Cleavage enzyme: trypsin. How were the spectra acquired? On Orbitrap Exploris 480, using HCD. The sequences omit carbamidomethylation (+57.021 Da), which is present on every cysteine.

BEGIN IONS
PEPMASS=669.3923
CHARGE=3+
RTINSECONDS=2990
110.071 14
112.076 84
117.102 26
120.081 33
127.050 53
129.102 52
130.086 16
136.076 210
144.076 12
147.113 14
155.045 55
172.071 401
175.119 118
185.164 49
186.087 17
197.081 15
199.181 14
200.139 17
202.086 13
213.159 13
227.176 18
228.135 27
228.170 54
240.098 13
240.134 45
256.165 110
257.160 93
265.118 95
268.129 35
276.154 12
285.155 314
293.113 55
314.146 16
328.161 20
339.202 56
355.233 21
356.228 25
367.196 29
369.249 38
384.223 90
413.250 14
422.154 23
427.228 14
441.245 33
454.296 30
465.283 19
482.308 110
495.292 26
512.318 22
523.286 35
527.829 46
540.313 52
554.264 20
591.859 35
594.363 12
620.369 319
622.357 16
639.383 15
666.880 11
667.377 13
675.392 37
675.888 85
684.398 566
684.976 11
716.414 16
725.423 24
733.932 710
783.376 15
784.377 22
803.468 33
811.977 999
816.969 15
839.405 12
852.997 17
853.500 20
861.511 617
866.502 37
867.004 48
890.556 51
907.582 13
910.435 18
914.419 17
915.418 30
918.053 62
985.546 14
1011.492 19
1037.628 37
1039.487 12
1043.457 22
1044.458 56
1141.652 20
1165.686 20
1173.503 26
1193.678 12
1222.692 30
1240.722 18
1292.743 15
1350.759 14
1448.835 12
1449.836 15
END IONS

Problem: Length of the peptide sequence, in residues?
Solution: Peptide length = 18 residues.

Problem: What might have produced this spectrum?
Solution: GNIVK[Formyl]VQGQFGVIRPPLR
How sure: 0.90
Other possibilities: nothing close

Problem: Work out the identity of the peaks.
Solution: 120.081: immonium F, 144.076: a2, 155.045: b2-17, 172.071: b2, 175.119: y1, 185.164: IV-28 internal, 186.087: QG internal, 200.139: NI-28 internal, 213.159: IV internal, 228.135: NI internal, 228.170: VK[Formyl]-28 internal, 256.165: VK[Formyl] internal, 257.160: a3, 268.129: b3-17, 285.155: b3, 314.146: QGQ internal, 355.233: VK[Formyl]V internal, 356.228: a4, 367.196: b4-17, 369.249: IVK[Formyl] internal, 384.223: b4, 441.245: K[Formyl]VQG internal, 454.296: y8^2, 465.283: y4-17, 482.308: y4, 512.318: a5, 523.286: b5-17, 527.829: y9^2, 540.313: b5, 591.859: y10^2, 620.369: y11^2, 622.357: b6-17, 639.383: b6, 684.398: y12^2, 725.423: y13-17^2, 733.932: y13^2, 803.468: y14-17^2, 811.977: y14^2, 852.997: y15-17^2, 853.500: y15-17^2 13C, 861.511: y15^2, 890.556: y8-17, 907.582: y8, 918.053: y16^2, 1037.628: y9-17, 1165.686: y10-17, 1350.759: b13-18, 1449.836: y13-17

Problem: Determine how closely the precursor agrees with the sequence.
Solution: m/z calculated: 669.3934. Resulting error: -1.7 ppm.

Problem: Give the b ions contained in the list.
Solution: b2, b3, b4, b5 and b6.

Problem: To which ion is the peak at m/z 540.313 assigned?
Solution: That's b5 at m/z 540.313, in other words the first 5 residues (GNIVK), charge 1+.